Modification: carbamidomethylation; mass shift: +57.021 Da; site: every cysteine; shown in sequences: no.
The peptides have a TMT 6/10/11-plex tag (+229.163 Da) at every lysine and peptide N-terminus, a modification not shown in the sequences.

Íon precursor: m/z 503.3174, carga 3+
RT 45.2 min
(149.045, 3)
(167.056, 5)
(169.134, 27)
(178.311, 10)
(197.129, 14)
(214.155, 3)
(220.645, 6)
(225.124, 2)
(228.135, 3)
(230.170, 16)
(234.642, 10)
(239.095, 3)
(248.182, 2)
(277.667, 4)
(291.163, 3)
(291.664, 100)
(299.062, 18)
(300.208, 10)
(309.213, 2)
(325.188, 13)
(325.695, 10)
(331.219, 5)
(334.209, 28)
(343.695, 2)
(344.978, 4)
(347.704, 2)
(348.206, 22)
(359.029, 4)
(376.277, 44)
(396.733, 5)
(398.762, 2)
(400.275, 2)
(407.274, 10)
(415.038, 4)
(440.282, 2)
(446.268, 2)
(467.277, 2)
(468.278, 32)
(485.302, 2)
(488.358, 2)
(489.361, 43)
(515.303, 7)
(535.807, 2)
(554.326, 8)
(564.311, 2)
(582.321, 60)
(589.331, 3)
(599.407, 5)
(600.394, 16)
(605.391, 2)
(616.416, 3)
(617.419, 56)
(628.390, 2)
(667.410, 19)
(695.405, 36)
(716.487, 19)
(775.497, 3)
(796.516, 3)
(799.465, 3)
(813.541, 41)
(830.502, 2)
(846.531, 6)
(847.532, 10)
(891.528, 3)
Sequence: THNIPVQLK
Confidence: 99%
Competing matches: n/a
Modifications: only the fixed ones
Chemical formula: C63[13C]8H120N16[15N]2O17
Calculated monoisotopic mass: 1506.9288 Da
Precursor mass error: +1.0 ppm
Matched intensity: 78%
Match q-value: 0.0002
Measured neutral mass: 1506.930 Da
Order taken from the database: none
Fragment annotation:
- 169.134: internal PV-CO
- 197.129: internal PV
- 228.135: internal NI
- 230.170: cleaved tag
- 234.642: b2++
- 291.664: b3++
- 309.213: y3++
- 325.188: internal NIP
- 331.219: b1
- 348.206: b4++
- 376.277: y1
- 396.733: b5++
- 398.762: y5-NH3++
- 407.274: y5++
- 440.282: a2
- 446.268: b6++
- 468.278: b2
- 489.361: y2
- 554.326: a3
- 564.311: b3-H2O
- 582.321: b3
- 599.407: y3-H2O
- 600.394: y3-NH3
- 617.419: y3
- 667.410: a4
- 695.405: b4
- 716.487: y4
- 796.516: y5-NH3
- 813.541: y5
- 891.528: b6

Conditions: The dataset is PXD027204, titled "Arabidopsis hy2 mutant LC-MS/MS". The sample under study is from Arabidopsis thaliana. Conditions of this sample: strain: Col-4; material: seedlings; genotype: wild type; medium: half-strength Murashige and Skoog, 1% sucrose, agar; fraction: 5. The protein sample was treated with trypsin for digestion. How were the spectra acquired? On Orbitrap Fusion Lumos, using HCD.